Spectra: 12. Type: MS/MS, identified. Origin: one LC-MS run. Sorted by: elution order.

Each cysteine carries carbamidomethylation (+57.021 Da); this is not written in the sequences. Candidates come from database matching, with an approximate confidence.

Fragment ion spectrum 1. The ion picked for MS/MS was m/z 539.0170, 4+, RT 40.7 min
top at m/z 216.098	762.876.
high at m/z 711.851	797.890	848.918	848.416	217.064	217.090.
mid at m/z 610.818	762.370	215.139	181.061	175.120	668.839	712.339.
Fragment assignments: 175.120: y1 | 610.818: y9++ | 711.851: y11++ | 762.370: y12++ | 797.890: y13++ | 848.416: y14++ | 216.098: b2 | 848.918: y14++ 13C
Plausible peptides:
- SQIETATSDFDREKLQER, 0.90

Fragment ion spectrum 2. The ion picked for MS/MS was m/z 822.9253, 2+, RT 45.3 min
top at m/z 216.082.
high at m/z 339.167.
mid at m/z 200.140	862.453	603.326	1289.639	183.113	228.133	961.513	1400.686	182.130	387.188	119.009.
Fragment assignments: 603.326: y5 | 862.453: y8 | 961.513: y9 | 1289.639: y12 | 228.133: b2 | 387.188: y3-H2O | 1400.686: y13-NH3 | 339.167: b3-NH3 | 200.140: a2
Plausible peptides:
- QVQAQEVTSAVVEEK, 0.90

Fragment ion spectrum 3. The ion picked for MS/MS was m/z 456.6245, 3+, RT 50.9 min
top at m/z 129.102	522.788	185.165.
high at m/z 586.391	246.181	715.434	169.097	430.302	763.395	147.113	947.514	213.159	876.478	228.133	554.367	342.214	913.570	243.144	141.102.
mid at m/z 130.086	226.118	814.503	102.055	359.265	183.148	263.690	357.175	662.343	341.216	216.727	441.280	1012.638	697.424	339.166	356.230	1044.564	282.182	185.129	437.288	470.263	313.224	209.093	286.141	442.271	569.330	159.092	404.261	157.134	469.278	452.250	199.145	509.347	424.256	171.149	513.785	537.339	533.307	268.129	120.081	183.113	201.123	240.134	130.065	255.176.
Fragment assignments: 147.113: y1 | 246.181: y2 | 359.265: y3 | 430.302: y4 | 586.391: y6 | 715.434: y7 | 814.503: y8 | 913.570: y9 | 1012.638: y10 | 228.133: b2 | 356.230: b3 | 554.367: b5 | 129.102: y1-H2O | 130.086: y1-NH3 | 697.424: y7-H2O | 437.288: b4-H2O | 537.339: b5-NH3 | 268.129: int. VEG-H2O | 286.141: int. VEG | 341.216: int. GVAI | 342.214: int. NKV | 357.175: int. EGVA | 441.280: int. NKVV | 102.055: immonium E
Plausible peptides:
- INKVVVEGVAIVK, 0.99
Probably mixed in: LVIPALTEETRK (3+, m/z 457.27): 213.159: b2 | 404.261: y3 | 533.307: y4 | 662.343: y5 | 763.395: y6 | 876.478: y7 | 947.514: y8 | 1044.564: y9

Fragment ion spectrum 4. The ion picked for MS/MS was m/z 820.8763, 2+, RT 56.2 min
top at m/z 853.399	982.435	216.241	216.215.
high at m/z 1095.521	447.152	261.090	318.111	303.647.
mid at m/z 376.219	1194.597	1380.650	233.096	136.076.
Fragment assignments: 376.219: y4 | 853.399: y9 | 982.435: y10 | 1095.521: y11 | 1194.597: y12 | 1380.650: y14 | 261.090: b2 | 318.111: b3 | 447.152: b4 | 233.096: a2
Plausible peptides:
- MEGEVLEGGSFEAASK, 0.90

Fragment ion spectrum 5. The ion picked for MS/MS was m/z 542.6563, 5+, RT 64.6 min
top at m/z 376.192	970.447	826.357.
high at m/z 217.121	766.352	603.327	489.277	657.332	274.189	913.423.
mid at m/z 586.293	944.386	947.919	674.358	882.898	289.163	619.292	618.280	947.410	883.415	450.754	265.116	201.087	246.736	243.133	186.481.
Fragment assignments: 289.163: y2 | 376.192: y3 | 489.277: y4 | 603.327: y5 | 674.358: y6 | 944.386: b7 | 618.280: b9++ | 826.357: b13++ | 882.898: b14++ | 947.410: b15++ | 586.293: y5-NH3 | 657.332: y6-NH3 | 265.116: a2 | 201.087: int. EA | 243.133: int. IE | 947.919: b15++ 13C
Plausible peptides:
- YEDYHHVKYTDEAIEAAANLSNR, 0.90

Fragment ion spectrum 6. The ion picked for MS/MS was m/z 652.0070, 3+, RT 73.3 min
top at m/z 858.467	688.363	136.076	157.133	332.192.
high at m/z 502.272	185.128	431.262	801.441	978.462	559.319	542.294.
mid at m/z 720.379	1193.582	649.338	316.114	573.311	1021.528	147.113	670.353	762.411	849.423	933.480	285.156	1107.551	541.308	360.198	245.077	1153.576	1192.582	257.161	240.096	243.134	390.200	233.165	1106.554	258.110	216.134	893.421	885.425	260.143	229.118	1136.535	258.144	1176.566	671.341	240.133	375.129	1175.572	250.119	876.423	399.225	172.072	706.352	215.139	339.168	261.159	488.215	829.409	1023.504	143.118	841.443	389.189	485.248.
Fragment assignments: 147.113: y1 | 332.192: y3 | 431.262: y4 | 216.134: y4++ | 559.319: y5 | 688.363: y6 | 801.441: y7 | 858.467: y8 | 1021.528: y9 | 1192.582: y11 | 260.143: b2 | 389.189: b3 | 502.272: b4 | 649.338: b5 | 762.411: b6 | 933.480: b8 | 1153.576: b10 | 257.161: y2-H2O | 258.144: y2-NH3 | 542.294: y5-NH3 | 670.353: y6-H2O | 671.341: y6-NH3 | 841.443: y8-NH3 | 1175.572: y11-NH3 | 485.248: b4-NH3 | 1136.535: b10-NH3 | 172.072: int. GN | 215.139: int. EL-CO | 233.165: int. LF-CO | 240.096: int. EQ-H2O | 243.134: int. EL | 258.110: int. EQ | 261.159: int. LF | 285.156: int. IGN | 390.200: int. ELF | 136.076: immonium Y | 1176.566: y11-NH3 13C
Plausible peptides:
- MKELFIGNYGLEQVGQK, 0.99
Probably mixed in: AIIDEAFSKEEFAAAARN (3+, m/z 651.66): 185.128: b2 | 360.198: y3 | 573.311: y6 | 720.379: y7 | 849.423: y8 | 978.462: y9 | 1106.554: y10

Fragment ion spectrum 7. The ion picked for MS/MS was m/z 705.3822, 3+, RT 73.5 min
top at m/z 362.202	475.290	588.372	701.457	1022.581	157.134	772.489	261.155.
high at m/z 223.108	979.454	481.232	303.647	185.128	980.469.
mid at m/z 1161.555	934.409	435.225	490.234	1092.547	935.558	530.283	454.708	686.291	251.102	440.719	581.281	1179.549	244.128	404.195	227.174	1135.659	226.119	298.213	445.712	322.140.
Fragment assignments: 261.155: y2 | 362.202: y3 | 475.290: y4 | 588.372: y5 | 701.457: y6 | 772.489: y7 | 935.558: y8 | 1022.581: y9 | 1135.659: y10 | 404.195: b6++ | 454.708: b7++ | 979.454: b8 | 490.234: b8++ | 1092.547: b9 | 244.128: y2-NH3 | 445.712: b7-H2O++ | 481.232: b8-H2O++ | 1161.555: b10-H2O | 581.281: b10-H2O++ | 157.134: int. AL-CO | 185.128: int. AL | 223.108: int. SY-CO | 227.174: int. LL | 251.102: int. SY | 298.213: int. ALL | 322.140: int. SYA | 435.225: int. ALSY
Plausible peptides:
- KYTHYNTALSYALLLTNK, 0.99

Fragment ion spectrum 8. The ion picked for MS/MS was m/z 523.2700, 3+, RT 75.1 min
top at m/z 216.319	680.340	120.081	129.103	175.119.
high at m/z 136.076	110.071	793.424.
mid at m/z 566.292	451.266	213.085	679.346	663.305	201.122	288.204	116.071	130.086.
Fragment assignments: 175.119: y1 | 288.204: y2 | 451.266: y3 | 566.292: y4 | 680.340: y5 | 793.424: y6 | 663.305: y5-NH3 | 201.122: int. TV | 136.076: immonium Y
Plausible peptides:
- STVGTVTEINDYLR, 0.90

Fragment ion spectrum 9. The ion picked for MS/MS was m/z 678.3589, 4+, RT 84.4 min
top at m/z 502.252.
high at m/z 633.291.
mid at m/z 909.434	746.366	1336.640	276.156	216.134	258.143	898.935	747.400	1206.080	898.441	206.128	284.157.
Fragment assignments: 276.156: y2 | 502.252: y4 | 633.291: y5 | 746.366: y6 | 909.434: y7 | 1336.640: y10 | 216.134: b2 | 258.143: y2-H2O
Plausible peptides:
- SKTISINAGSSSLKWQLYLMPEEK, 0.90

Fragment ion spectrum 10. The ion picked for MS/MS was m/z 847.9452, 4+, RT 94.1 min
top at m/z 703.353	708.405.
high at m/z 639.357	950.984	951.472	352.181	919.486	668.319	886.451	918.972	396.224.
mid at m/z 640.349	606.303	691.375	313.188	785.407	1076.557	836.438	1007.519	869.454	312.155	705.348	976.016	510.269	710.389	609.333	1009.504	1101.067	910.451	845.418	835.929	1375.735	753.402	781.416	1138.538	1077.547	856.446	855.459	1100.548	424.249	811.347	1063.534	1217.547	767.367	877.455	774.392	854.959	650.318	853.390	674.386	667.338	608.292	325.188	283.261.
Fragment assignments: 606.303: y5 | 703.353: y6 | 352.181: y6++ | 774.392: y7 | 845.418: y8 | 785.407: y15++ | 835.929: y16++ | 886.451: y17++ | 950.984: y18++ | 1007.519: y19++ | 1100.548: y21++ | 313.188: b3 | 708.405: b7 | 1076.557: b11 | 1375.735: b14 | 639.357: y6-CH4SO | 710.389: y7-CH4SO | 877.455: y17-H2O++ | 918.972: y18-CH4SO++ | 1063.534: y20-NH3++ | 691.375: b7-NH3 | 312.155: int. PVD | 325.188: int. NPL | 396.224: int. PLGQ | 836.438: y16++ 13C
Plausible peptides:
- VVNPLGQPVDGLGEIETTATRPVEAAAPGVM(ox)QR, 0.90

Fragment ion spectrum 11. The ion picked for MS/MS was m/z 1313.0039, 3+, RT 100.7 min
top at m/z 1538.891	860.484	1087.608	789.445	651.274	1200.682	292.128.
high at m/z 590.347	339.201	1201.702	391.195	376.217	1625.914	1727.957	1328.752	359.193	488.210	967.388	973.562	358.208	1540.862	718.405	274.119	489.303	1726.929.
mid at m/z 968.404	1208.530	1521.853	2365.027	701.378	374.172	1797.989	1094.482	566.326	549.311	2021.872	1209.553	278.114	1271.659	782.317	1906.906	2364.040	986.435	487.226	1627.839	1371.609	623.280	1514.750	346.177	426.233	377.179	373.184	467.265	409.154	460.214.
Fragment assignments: 376.217: y3 | 489.303: y4 | 590.347: y5 | 718.405: y6 | 789.445: y7 | 860.484: y8 | 973.562: y9 | 1087.608: y10 | 1200.682: y11 | 1328.752: y12 | 1538.891: y14 | 1625.914: y15 | 1797.989: y17 | 1271.659: y23++ | 292.128: b2 | 391.195: b3 | 358.208: y3-H2O | 359.193: y3-NH3 | 701.378: y6-NH3 | 1521.853: y14-NH3 | 274.119: b2-H2O | 373.184: b3-H2O | 374.172: b3-NH3 | 487.226: b4-H2O | 488.210: b4-NH3 | 651.274: b5-NH3 | 782.317: b6-NH3 | 967.388: b8-NH3 | 1094.482: b9-H2O | 1208.530: b10-NH3 | 1906.906: b16-H2O | 278.114: int. NY | 339.201: int. PLQ | 377.179: int. YVN | 409.154: int. NYM | 426.233: int. SPLQ | 566.326: int. PLQLN
Plausible peptides:
- QYVNYMNAQLGIHQTYNTATSPLQLNLAAQTIQTK, 0.90

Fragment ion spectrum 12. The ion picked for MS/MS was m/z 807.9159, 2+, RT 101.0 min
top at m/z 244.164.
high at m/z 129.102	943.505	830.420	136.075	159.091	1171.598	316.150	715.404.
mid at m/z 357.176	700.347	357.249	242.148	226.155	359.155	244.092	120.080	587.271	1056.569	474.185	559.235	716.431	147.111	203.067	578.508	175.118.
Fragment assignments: 147.111: y1 | 244.164: y2 | 357.249: y3 | 715.404: y7 | 830.420: y8 | 943.505: y9 | 1171.598: y11 | 203.067: b2 | 316.150: b3 | 559.235: b5 | 129.102: y1-H2O | 226.155: y2-H2O | 242.148: int. IQ | 244.092: int. QD | 357.176: int. DIQ | 359.155: int. DSGV
Plausible peptides:
- SDIQDLLDSGVDIPK, 0.99

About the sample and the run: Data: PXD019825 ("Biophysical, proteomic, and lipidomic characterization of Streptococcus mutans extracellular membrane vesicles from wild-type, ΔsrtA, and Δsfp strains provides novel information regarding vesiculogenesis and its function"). Biological source: Streptococcus mutans serotype C. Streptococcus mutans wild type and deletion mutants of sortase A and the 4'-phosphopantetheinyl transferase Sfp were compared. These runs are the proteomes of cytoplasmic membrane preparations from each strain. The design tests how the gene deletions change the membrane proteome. Recorded for this sample: material: cytoplasmic membrane; medium: Terleckyj defined medium; genotype: sfp deletion. Digestion of the proteins employed trypsin. What were the spectra measured on? Q Exactive HF.